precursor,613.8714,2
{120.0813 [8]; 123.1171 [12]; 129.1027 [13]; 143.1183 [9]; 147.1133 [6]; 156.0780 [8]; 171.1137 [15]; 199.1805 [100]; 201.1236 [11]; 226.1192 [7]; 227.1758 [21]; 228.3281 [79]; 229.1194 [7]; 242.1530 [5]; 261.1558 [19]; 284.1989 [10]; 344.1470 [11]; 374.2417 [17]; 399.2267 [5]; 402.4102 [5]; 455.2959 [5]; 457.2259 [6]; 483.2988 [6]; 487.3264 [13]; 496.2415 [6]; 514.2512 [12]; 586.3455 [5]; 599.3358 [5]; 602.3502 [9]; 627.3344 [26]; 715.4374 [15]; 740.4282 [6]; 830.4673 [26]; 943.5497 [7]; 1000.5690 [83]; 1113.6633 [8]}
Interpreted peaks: 147.1133 y1, 261.1558 y2, 374.2417 y3, 487.3264 y4, 602.3502 y5, 715.4374 y6, 830.4673 y7, 943.5497 y8, 1000.5690 y9, 1113.6633 y10, 227.1758 b2, 284.1989 b3, 740.4282 b7, 129.1027 y1-H2O, 199.1805 a2, 143.1183 int. IG-CO, 171.1137 int. IG, 201.1236 int. LD-CO, 229.1194 int. LD, 344.1470 int. DID, 399.2267 int. IGLD
Peptide call: IIGLDIDILNK
Match probability: 99%
PTMs: none; Theoretical neutral mass: 1225.7282 Da; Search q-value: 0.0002; From protein: ABC transporter arginine-binding protein 2 (artI_1, A0AAX2J1P2); Residues: 61-71; Species: Kingella kingae; Order taken from the database: none

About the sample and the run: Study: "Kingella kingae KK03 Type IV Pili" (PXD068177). Sample from Kingella kingae PYKK081. Conditions of this sample: strain: KK03; genotype: wild type; material: purified type IV pili; medium: chocolate agar. The peptides result from digestion with trypsin. Measured on Orbitrap Exploris 480.